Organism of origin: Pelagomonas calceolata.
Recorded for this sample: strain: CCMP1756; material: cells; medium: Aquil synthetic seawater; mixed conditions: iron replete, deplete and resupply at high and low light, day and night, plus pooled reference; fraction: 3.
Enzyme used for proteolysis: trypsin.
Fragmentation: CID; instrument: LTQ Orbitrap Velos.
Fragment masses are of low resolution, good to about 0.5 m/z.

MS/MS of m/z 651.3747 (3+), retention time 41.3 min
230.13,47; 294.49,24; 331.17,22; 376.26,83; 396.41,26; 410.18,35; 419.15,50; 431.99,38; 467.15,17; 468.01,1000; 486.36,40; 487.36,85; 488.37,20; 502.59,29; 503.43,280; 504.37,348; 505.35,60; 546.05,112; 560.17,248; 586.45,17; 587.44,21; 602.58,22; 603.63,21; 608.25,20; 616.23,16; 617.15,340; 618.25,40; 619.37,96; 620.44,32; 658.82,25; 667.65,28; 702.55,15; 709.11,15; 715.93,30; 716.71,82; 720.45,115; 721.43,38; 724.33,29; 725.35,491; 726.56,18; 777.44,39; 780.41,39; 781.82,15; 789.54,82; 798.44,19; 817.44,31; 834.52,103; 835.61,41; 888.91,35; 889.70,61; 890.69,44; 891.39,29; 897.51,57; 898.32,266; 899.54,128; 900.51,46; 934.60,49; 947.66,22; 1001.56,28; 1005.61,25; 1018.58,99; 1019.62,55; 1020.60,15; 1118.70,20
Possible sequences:
1. (+229.16)-K(+229.16)TMDALNTDQK(+229.16) | confident
Modified residues: a TMT 6/10/11-plex tag on the N-terminus, a TMT 6/10/11-plex tag on K1 and a TMT 6/10/11-plex tag on K11
Molecular formula: C75[13C]12H149N18[15N]3O26S
Calculated mass: 1951.1017 Da
Precursor error: +0.3 ppm
Cleavages seen: 8 of 10
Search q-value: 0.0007
Measured neutral mass: 1951.102 Da
Peaks accounted for:
376.26  y1
468.01  b4++
486.36  y2-H2O
487.36  y2-NH3
488.37  y2-NH3 isotope
503.43  b5++
504.37  y2
505.35  y2 isotope
560.17  b6++
587.44  b1
617.15  b7++
619.37  y3
620.44  y3 isotope
667.65  b8++
715.93  b9-H2O++
720.45  y4
721.43  y4 isotope
725.35  b9++
817.44  y5-NH3
834.52  y5
835.61  y5 isotope
934.60  b4
947.66  y6
1001.56  y7-NH3
1005.61  b5
1018.58  y7
1019.62  y7 isotope
1118.70  b6